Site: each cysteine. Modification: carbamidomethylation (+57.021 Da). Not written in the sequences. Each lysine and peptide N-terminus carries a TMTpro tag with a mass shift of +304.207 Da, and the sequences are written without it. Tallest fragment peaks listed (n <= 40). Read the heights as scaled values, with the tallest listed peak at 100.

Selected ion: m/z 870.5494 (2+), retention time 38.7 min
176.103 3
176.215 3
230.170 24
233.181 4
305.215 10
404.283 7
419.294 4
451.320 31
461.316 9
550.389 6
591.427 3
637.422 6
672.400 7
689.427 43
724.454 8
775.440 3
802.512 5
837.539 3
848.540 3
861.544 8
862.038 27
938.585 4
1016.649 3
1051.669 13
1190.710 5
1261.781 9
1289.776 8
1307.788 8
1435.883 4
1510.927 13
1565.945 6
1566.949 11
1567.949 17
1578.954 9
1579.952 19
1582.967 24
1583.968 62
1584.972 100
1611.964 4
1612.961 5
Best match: RIDITLSSVK (confidence 99%)
Molecular formula: C65[13C]14H140N16[15N]4O22 | Precursor mass error: +2.3 ppm | Backbone bonds with an ion: 8 of 9 | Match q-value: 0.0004 | Source protein: Galectin-3-binding protein (LGALS3BP, Q08380) | Position in protein: 216-225 | Observed mass: 1739.084 Da | Stretches of unproven order: I2-D3
Fragment ions: 305.215 = cleaved tag, 451.320 = y1, 461.316 = b1, 550.389 = y2, 637.422 = y3, 672.400 = b3-NH3, 689.427 = b3, 724.454 = y4, 802.512 = b4, 837.539 = y5, 861.544 = precursor-H2O 2+, 862.038 = precursor-NH3 2+, 938.585 = y6, 1016.649 = b6, 1051.669 = y7, 1190.710 = b8, 1261.781 = y9-H2O, 1289.776 = b9

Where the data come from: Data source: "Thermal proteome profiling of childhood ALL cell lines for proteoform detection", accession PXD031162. This one is from Homo sapiens. Cells heated 3 min at 8 temperatures (41–63 °C), freeze-thaw lysis, soluble fraction digested with Lys-C/trypsin, TMTpro 16-plex labeled (two cell lines per set), HiRIEF fractionation (pI 3-10), nanoLC C18 on Q Exactive HF, DDA top5 HCD. Conditions of this sample: material: cells; health: childhood B cell precursor acute lymphoblastic leukemia; extract: soluble protein after heat treatment; fraction: 56. Proteolytic enzyme: trypsin. Instrument and fragmentation method: Q Exactive HF, HCD.